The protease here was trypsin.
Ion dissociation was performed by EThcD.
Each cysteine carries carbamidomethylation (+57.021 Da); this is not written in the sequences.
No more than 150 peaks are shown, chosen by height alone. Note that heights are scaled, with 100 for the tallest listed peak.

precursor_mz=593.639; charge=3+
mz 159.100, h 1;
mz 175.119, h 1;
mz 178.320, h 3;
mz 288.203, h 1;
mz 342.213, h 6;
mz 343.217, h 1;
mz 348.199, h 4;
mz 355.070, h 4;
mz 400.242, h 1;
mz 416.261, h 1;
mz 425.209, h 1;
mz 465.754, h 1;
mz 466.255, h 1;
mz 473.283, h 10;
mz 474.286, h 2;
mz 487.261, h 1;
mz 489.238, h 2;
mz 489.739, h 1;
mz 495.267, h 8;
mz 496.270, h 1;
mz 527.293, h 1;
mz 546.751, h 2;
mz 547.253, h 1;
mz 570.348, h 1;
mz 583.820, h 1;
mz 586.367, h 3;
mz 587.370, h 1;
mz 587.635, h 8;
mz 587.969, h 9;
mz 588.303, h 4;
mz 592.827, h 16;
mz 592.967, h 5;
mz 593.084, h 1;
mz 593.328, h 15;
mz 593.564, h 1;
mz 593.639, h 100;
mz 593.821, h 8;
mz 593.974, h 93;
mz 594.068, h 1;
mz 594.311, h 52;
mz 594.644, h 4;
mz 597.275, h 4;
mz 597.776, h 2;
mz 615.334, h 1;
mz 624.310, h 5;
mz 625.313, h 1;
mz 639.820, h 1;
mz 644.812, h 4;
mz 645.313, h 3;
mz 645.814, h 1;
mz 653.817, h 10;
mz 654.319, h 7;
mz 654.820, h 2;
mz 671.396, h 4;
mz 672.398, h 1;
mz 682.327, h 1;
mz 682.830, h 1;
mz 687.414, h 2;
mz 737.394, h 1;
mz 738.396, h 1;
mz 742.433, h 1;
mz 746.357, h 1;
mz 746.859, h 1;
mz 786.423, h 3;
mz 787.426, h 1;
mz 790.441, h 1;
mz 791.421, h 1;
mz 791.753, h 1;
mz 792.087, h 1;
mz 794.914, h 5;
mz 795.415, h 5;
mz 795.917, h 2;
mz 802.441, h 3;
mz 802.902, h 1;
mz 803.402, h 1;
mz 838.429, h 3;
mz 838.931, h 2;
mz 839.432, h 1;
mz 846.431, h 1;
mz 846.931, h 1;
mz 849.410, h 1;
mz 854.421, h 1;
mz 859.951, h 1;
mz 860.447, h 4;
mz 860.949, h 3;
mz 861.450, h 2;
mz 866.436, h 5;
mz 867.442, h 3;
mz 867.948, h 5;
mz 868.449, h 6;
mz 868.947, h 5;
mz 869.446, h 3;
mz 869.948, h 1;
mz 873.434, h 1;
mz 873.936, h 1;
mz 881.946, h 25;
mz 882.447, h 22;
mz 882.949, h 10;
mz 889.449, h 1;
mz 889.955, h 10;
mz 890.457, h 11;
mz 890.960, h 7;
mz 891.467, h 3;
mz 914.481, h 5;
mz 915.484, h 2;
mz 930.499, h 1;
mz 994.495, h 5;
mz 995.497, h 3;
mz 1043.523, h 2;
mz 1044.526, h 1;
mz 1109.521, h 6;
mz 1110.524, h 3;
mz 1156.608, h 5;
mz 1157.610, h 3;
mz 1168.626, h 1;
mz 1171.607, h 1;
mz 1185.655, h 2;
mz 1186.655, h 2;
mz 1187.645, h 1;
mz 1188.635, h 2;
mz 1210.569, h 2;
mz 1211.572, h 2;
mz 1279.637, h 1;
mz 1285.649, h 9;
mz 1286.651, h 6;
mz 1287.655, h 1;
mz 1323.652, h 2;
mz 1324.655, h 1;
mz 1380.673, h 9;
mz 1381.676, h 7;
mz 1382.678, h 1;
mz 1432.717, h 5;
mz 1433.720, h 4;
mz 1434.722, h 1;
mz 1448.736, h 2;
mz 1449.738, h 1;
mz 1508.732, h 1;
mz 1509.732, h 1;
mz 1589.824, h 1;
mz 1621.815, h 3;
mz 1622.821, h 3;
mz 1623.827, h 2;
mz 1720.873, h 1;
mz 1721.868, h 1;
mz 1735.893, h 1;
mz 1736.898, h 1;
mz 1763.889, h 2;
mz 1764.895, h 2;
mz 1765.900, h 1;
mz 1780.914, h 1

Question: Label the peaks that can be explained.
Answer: 175.119: y1 +R; 288.203: y2 +I; 416.261: y3 +Q; 473.283: y4 +G; 586.367: y5 +L; 687.414: y6 +T; 802.441: y7 +D; 930.499: y8 +Q; 465.754: y8^2; 1448.736: y12; 846.431: y14^2 +SR; 159.100: z1 +R; 400.242: z3 +QI; 570.348: z5 +LG; 671.396: z6 +T; 786.423: z7 +D; 914.481: z8 +Q; 1043.523: z9 +E; 1156.608: z10 +L; 1285.649: z11 +E; 1432.717: z12 +F; 794.914: z13^2 +R; 838.429: z14^2 +S; 849.410: b7; 425.209: b7^2; 489.238: b8^2 +Q; 546.751: b9^2 +D; 597.275: b10^2 +T; 653.817: b11^2 +L; 682.327: b12^2 +G; 746.357: b13^2 +Q; 802.902: b14^2 +I; 348.199: c3 +SSR; 495.267: c4 +F; 624.310: c5 +E; 737.394: c6 +L; 994.495: c8 +EQ; 1109.521: c9 +D; 1210.569: c10 +T; 1323.652: c11 +L; 1380.673: c12 +G; 1508.732: c13 +Q; 1621.815: c14 +I; 787.426: z7+1; 915.484: z8+1; 1044.526: z9+1; 1157.610: z10+1; 1286.651: z11+1; 1433.720: z12+1; 1589.824: z13+1; 644.812: b11-18^2; 587.635: precursor-18^3; 587.969: precursor-17^3; 593.639: precursor^3; 889.955: precursor^2; 466.255: y8^2 13C; 474.286: y4 13C; 489.739: b8^2 13C; 496.270: c4 13C; 547.253: b9^2 13C; 587.370: y5 13C; 588.303: precursor-17^3 13C; 593.974: precursor^3 13C; 594.311: precursor^3 13C2; 594.644: precursor^3 13C3; 597.776: b10^2 13C; 625.313: c5 13C; 645.313: b11-18^2 13C; 645.814: b11-18^2 13C2; 654.319: b11^2 13C; 654.820: b11^2 13C2; 672.398: z6 13C; 682.830: b12^2 13C; 738.396: c6 13C; 746.859: b13^2 13C; 795.415: z13^2 13C; 795.917: z13^2 13C2; 803.402: b14^2 13C; 838.931: z14^2 13C; 839.432: z14^2 13C2; 846.931: y14^2 13C; 890.457: precursor^2 13C; 890.960: precursor^2 13C2; 891.467: precursor^2 13C3; 995.497: c8 13C; 1110.524: c9 13C; 1211.572: c10 13C; 1287.655: z11+1 13C; 1324.655: c11 13C; 1381.676: c12 13C; 1382.678: c12 13C2; 1434.722: z12+1 13C; 1449.738: y12 13C; 1509.732: c13 13C; 1622.821: c14 13C; 1623.827: c14 13C2

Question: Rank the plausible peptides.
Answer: {"SSRFELEQDTLGQIR": "very high"}

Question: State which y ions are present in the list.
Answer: y1, y2, y3, y4, y5, y6, y7, y8, y12 and y14.

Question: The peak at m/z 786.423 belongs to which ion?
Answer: The peak at m/z 786.423 comes from z7, that is, the last 7 residues (DTLGQIR), charge 1+.

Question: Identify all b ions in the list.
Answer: b7, b8, b9, b10, b11, b12, b13 and b14.